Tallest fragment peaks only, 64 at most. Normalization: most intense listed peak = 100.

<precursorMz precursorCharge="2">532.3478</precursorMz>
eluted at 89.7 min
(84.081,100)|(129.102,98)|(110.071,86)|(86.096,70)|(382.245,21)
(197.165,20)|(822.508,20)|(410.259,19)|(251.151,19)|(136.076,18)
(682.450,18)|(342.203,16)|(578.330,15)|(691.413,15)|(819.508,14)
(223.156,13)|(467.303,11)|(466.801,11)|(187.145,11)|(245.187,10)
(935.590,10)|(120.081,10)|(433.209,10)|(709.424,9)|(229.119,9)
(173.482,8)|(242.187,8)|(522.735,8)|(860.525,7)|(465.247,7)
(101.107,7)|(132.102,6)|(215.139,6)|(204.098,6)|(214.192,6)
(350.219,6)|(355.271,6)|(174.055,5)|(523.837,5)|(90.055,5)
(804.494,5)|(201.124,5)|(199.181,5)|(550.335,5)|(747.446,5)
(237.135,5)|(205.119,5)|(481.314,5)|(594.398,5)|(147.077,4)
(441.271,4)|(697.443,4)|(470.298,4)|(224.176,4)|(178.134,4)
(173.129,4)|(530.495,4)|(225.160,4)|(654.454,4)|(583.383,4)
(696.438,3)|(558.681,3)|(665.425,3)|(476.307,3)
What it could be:
1. KIIDLVHLL | 99%
Modified residues: none; Precursor error: +0.9 ppm; Explained intensity: 67%; Bond coverage: 8 of 8; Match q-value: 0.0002; Precursor neutral mass: 1062.681 Da; Order not fixed by the main ion series: none
Assigned peaks: 84.081 is imm K-NH3, 86.096 is imm L/I, 101.107 is a1+, 110.071 is imm H, 132.102 is y1+, 201.124 is internal ID-CO, 214.192 is a2+, 223.156 is internal HL-CO, 224.176 is b2-H2O+, 225.160 is b2-NH3+, 229.119 is internal ID, 237.135 is internal VH, 242.187 is b2+, 245.187 is y2+, 251.151 is internal HL, 342.203 is internal IID, 350.219 is internal LVH, 355.271 is b3+, 382.245 is y3+, 410.259 is b7++, 441.271 is internal IDLV, 465.247 is internal DLVH, 466.801 is b8++, 467.303 is b8++ isotope, 470.298 is b4+, 481.314 is y4+, 523.837 is precursor-NH3++, 583.383 is b5+, 594.398 is y5+, 654.454 is a6+, 665.425 is b6-NH3+, 682.450 is b6+, 691.413 is y6-H2O+, 709.424 is y6+, 804.494 is y7-H2O+, 819.508 is b7+, 822.508 is y7+, 935.590 is y8+

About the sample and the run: Biological source: Homo sapiens. The experiment did not involve protease digestion of the sample. MS2 spectra: HCD, acquired on Orbitrap Fusion.